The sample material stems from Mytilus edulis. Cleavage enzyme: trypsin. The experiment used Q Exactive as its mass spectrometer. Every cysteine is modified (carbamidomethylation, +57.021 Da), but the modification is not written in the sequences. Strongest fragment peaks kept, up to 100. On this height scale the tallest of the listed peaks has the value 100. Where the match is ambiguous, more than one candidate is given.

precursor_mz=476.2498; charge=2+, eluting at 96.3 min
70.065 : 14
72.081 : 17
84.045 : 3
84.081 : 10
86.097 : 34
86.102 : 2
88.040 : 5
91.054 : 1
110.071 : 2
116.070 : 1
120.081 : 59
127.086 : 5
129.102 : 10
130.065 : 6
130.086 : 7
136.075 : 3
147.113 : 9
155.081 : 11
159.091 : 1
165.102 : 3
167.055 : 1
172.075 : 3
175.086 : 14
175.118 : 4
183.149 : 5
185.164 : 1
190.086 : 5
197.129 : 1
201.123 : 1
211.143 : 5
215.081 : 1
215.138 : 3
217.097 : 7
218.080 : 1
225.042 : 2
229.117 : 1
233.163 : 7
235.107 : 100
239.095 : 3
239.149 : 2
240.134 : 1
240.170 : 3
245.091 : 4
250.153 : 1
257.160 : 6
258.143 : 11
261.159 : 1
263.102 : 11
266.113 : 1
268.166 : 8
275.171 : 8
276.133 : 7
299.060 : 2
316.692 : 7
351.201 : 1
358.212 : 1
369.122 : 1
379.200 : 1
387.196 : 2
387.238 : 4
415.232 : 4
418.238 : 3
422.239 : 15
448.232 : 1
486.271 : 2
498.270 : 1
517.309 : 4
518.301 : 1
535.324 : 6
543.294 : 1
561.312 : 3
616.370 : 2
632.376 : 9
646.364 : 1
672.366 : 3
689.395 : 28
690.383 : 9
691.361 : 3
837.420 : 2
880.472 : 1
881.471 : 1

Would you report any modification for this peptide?
No, nothing to report.

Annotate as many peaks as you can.
70.065 -> Imm-P; 84.045 -> Imm-Q-17; 84.081 -> Imm-K-17; 86.097 -> Imm-L/I; 88.040 -> a1; 120.081 -> Imm-F; 127.086 -> int(GP-28); 129.102 -> y1-18; 130.086 -> y1-17; 147.113 -> y1; 155.081 -> int(GP); 183.149 -> int(PL-28); 211.143 -> int(PL); 233.163 -> int(LF-28); 235.107 -> a2; 245.091 -> b2-18; 257.160 -> y2-18; 258.143 -> y2-17; 261.159 -> int(LF); 263.102 -> b2; 268.166 -> y4(2+); 275.171 -> y2; 276.133 -> int(FQ); 316.692 -> y5(2+); 358.212 -> int(PLF); 415.232 -> int(FGPL); 422.239 -> y3; 486.271 -> int(PLFQ); 517.309 -> y4-18; 518.301 -> y4-17; 535.324 -> y4; 632.376 -> y5; 672.366 -> y6-17; 689.395 -> y6

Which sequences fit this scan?
DFGPLFQK, 0.99